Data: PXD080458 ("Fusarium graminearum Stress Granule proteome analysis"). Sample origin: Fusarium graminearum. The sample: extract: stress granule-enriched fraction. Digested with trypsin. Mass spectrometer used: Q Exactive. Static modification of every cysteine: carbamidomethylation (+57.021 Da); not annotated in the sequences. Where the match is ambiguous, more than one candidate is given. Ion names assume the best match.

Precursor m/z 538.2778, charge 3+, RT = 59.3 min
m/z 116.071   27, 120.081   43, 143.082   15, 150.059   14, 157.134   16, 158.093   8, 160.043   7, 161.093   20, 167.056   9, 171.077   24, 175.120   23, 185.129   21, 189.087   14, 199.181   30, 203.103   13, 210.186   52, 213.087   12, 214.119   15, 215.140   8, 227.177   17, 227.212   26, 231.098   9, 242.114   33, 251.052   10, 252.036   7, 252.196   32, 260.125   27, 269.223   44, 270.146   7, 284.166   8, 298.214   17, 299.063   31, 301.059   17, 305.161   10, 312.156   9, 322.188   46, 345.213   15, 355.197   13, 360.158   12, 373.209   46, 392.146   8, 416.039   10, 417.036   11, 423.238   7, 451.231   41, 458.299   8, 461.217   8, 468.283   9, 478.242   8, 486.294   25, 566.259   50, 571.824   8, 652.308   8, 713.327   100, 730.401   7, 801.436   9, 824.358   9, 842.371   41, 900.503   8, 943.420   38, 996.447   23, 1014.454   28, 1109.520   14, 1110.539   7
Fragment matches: 175.120 [y1+], 322.188 [y2+], 451.231 [y3+], 566.259 [y4+], 713.327 [y5+], 842.371 [y6+], 943.420 [y7+], 1014.454 [y8+], 189.087 [b2+], 260.125 [b3+], 373.209 [b4+], 486.294 [b5+], 900.503 [b9+], 158.093 [y1-NH3+], 305.161 [y2-NH3+], 824.358 [y6-H2O+], 996.447 [y8-H2O+], 1109.520 [y9-H2O+], 171.077 [b2-H2O+], 242.114 [b3-H2O+], 355.197 [b4-H2O+], 468.283 [b5-H2O+], 161.093 [a2+], 345.213 [a4+], 458.299 [a5+], 157.134 [internal AI-CO], 185.129 [internal AI], 199.181 [internal II-CO], 203.103 [internal TE-CO], 213.087 [internal TE-H2O], 227.177 [internal II], 231.098 [internal TE], 298.214 [internal AII], 392.146 [internal EFD], 120.081 [immonium F]
Interpretation: STAIIIATEFDEFR [0.99]
Formula: C73H113N17O24
Monoisotopic mass: 1611.8144 Da
Precursor error: -1.8 ppm
Matched intensity: 66%
Backbone bonds with an ion: 12 of 13
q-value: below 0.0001
Species: Gibberella zeae
Precursor neutral mass: 1611.812 Da